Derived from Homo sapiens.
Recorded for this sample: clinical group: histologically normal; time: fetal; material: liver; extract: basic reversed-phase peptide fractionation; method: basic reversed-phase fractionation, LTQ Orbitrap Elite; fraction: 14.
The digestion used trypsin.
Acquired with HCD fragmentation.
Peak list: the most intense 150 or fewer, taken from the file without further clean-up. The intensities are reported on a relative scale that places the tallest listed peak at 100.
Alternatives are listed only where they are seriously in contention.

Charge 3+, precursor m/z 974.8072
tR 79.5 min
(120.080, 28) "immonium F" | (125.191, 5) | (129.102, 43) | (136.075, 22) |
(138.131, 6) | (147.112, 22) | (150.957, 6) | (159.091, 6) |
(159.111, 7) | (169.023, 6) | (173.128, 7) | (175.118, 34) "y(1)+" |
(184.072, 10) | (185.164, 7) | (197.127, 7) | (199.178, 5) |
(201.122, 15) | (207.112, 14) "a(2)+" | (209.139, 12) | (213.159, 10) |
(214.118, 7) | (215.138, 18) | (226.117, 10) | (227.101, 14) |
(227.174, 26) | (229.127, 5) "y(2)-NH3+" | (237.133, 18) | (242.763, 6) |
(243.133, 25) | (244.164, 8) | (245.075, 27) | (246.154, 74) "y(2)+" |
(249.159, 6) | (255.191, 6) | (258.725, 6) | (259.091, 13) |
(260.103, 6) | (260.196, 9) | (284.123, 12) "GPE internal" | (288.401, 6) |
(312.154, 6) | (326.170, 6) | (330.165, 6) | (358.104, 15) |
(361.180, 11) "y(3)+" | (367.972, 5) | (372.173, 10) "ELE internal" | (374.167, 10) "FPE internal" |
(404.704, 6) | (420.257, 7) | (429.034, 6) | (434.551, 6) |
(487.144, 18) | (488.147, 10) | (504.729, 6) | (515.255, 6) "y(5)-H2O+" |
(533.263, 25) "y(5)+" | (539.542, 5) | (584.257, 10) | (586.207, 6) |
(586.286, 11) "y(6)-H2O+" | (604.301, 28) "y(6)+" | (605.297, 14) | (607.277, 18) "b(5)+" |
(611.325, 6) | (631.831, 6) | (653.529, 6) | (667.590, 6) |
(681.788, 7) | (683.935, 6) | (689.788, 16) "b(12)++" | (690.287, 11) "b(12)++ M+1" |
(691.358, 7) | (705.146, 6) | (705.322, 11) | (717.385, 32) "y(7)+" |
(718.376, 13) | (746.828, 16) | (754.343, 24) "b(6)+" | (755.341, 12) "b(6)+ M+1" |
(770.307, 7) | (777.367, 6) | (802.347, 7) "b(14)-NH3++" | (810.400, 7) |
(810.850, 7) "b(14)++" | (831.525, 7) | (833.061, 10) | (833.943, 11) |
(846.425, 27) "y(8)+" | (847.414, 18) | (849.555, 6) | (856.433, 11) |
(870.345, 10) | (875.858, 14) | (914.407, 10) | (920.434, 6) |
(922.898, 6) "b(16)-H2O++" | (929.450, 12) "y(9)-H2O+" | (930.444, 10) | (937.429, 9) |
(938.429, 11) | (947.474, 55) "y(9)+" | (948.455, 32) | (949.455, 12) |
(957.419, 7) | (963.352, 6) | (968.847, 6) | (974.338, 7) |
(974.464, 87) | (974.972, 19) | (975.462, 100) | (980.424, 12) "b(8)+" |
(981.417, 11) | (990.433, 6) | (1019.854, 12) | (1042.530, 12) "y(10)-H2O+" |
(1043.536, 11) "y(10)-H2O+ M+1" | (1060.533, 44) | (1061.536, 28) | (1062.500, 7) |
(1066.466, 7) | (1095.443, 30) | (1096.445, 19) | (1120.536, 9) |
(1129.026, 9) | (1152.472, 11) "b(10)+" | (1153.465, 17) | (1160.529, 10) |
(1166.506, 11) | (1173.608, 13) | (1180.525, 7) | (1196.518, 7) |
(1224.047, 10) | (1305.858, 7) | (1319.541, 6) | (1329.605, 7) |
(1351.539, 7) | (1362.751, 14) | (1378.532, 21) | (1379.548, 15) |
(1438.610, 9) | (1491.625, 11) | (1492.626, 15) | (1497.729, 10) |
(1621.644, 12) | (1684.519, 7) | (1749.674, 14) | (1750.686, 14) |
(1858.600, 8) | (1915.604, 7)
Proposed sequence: SFSERFPEDGPELEEILTQ[+0.9840]LATADAR (confidence 0.90)
Formula: C127H196N32O47 | Calculated monoisotopic mass: 2921.3931 Da | Protein match: Dipeptidyl peptidase 3 (DPP3, Q9NY33) | Protein's organism: Homo sapiens | Neutral mass: 2921.400 Da